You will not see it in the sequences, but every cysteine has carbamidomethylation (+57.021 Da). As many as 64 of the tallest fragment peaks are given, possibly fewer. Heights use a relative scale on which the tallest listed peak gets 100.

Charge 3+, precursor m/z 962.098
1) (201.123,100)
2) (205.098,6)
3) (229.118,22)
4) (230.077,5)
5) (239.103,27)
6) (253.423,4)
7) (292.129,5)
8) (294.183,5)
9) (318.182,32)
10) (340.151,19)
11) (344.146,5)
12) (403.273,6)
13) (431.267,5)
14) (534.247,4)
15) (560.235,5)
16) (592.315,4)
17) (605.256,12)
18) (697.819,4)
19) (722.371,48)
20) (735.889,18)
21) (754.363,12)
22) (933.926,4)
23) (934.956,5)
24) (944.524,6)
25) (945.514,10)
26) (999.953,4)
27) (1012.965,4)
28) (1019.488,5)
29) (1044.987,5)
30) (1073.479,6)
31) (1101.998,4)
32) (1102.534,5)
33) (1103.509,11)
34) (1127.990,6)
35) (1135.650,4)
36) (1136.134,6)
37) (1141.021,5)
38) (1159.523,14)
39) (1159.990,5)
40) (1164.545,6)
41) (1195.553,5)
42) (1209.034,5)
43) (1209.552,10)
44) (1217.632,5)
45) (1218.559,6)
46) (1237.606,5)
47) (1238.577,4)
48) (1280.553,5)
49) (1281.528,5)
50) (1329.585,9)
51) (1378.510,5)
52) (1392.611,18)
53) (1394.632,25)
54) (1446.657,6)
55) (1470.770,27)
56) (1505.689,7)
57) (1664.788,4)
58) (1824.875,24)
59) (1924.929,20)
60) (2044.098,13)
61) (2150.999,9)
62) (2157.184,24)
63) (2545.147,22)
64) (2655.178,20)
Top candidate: DIDNFEFVYFRPHWVAGCYQTGY, probability 0.90
PTMs: only the fixed ones
Monoisotopic mass: 2883.2751 Da
Explained intensity: 31%
Cleavages seen: 9 of 22
Cleavage: one end was not made by the enzyme
Identified fragments: a2 201.12; b2 229.12; y2 239.10; y3 340.15; b3 344.15; b5 605.26; b14++ 933.93; b19++ 1209.03; b11 1446.66; y17 2151.00; b20 2545.15

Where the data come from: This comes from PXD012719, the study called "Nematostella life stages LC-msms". The sample originates from Nematostella vectensis. Digestion was done with trypsin. Source instrument: Q Exactive. Fragments with a clear isotope pattern were recalculated as singly charged ions.